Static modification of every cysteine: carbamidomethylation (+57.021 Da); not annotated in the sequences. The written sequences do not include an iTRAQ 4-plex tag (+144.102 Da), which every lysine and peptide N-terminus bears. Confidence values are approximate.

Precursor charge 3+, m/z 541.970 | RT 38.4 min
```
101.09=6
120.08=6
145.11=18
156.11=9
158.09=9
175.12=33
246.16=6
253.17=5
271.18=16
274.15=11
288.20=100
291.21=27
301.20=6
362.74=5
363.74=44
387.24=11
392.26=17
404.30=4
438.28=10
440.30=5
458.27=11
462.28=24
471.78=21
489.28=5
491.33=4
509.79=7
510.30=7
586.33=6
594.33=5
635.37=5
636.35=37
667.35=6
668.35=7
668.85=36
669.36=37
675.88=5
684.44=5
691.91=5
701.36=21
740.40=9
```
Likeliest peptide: EIAQDFKTDLR (99%)
Modified residues: only the fixed ones
Calculated mass: 1622.8872 Da
Cleavages seen: 7 of 10
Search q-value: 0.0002
Measured neutral mass: 1622.888 Da
Stretches of unproven order: F6-D9
Fragment assignments:
* 120.08 = imm(F)
* 145.11 = tag ion
* 158.09 = y1-NH3
* 175.12 = y1
* 246.16 = a1
* 271.18 = y2-NH3
* 274.15 = b1
* 288.20 = y2
* 387.24 = b2
* 458.27 = b3
* 462.28 = y6²⁺
* 489.28 = int. KTD
* 586.33 = b4
* 636.35 = int. DFKT
* 668.85 = b9²⁺
* 669.36 = b9²⁺ iso1
* 675.88 = y10²⁺
* 701.36 = b5

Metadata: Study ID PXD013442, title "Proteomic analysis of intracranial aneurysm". Sample: Homo sapiens. The sample: material: brain vessel tissue; groups in itraq mix: control and three intracranial aneurysm subgroups (pooled). Protein cleavage by trypsin. Note that the data were acquired on LTQ Orbitrap with HCD fragmentation.